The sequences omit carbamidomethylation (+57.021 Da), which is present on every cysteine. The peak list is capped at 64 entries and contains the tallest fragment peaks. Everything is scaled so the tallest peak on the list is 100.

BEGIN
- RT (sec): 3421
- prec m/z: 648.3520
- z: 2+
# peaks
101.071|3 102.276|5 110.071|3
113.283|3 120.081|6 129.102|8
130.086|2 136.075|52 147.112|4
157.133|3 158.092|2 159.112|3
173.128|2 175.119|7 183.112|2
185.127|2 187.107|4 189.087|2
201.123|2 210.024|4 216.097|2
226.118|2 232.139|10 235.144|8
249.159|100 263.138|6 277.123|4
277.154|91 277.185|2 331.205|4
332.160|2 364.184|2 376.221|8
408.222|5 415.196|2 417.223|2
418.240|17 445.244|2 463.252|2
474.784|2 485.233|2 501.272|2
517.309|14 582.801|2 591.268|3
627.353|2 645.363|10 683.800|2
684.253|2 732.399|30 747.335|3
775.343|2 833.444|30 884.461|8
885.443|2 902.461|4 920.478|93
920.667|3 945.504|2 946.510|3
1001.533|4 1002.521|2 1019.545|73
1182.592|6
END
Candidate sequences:
1. LYVSTSQVSVGR - 0.99
PTMs: none
Theoretical neutral mass: 1294.6881 Da
Mass error: +1.0 ppm
Bond coverage: 11 of 11
Observed mass: 1294.689 Da
Stretches of unproven order: none
Identified fragments:
* 175.119 = y1
* 232.139 = y2
* 331.205 = y3
* 418.240 = y4
* 517.309 = y5
* 645.363 = y6
* 732.399 = y7
* 833.444 = y8
* 417.223 = y8^2
* 920.478 = y9
* 1019.545 = y10
* 1182.592 = y11
* 277.154 = b2
* 376.221 = b3
* 463.252 = b4
* 158.092 = y1-NH3
* 627.353 = y6-H2O
* 408.222 = y8-H2O^2
* 902.461 = y9-H2O
* 1001.533 = y10-H2O
* 1002.521 = y10-NH3
* 501.272 = y10-H2O^2
* 582.801 = y11-H2O^2
* 445.244 = b4-H2O
* 249.159 = a2
* 159.112 = int. VS-CO
* 187.107 = int. VS
* 189.087 = int. ST
* 216.097 = int. SQ
* 235.144 = int. YV-CO
* 263.138 = int. YV
* 101.071 = imm(Q)
* 136.075 = imm(Y)

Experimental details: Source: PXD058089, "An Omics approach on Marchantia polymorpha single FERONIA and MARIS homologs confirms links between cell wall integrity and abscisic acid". This sample is of Marchantia polymorpha origin. The sample: run type: fraction series; material: thallus with rhizoids; pooled conditions: Tak-1, Tak-2, Mpfer-1, Mpmri-1; extract: strong cation exchange fractionation; fraction: SCX fraction 7. Proteins were digested with trypsin. Which instrument and fragmentation? Q Exactive Plus and HCD.